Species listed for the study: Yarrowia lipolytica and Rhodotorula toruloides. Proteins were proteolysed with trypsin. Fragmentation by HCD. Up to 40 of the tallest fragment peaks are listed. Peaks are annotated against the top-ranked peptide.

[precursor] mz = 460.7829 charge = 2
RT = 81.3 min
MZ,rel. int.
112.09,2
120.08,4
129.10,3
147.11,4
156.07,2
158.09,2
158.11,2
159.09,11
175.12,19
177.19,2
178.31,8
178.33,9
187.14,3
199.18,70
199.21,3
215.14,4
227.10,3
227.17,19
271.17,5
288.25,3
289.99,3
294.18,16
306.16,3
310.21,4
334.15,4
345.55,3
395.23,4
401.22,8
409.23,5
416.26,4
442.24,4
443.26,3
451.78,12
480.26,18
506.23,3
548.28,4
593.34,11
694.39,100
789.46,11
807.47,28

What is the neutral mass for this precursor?
919.551 Da. Working: subtract the proton mass 1.00728 from the m/z, then multiply by 2.

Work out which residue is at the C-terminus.
Residue: lysine (K).

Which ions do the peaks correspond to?
147.11: y1; 294.18: y2; 480.26: y3; 593.34: y4; 694.39: y5; 807.47: y6; 227.17: b2; 129.10: y1-H2O; 789.46: y6-H2O; 395.23: y6-H2O++; 310.21: b3-H2O; 199.18: a2; 451.78: precursor-H2O++; 187.14: internal LT-CO; 215.14: internal LT; 306.16: internal WF-CO; 334.15: internal WF; 401.22: internal TLW; 548.28: internal TLWF; 120.08: imm(F); 159.09: imm(W)

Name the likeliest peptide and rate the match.
1. LLTLWFK (confident, 99%)

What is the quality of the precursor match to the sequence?
m/z calculated: 460.7838. Resulting error: -2.0 ppm.

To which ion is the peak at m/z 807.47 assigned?
m/z: 807.47 | Ion: y6 | Description: the last 6 residues (LTLWFK), charge 1+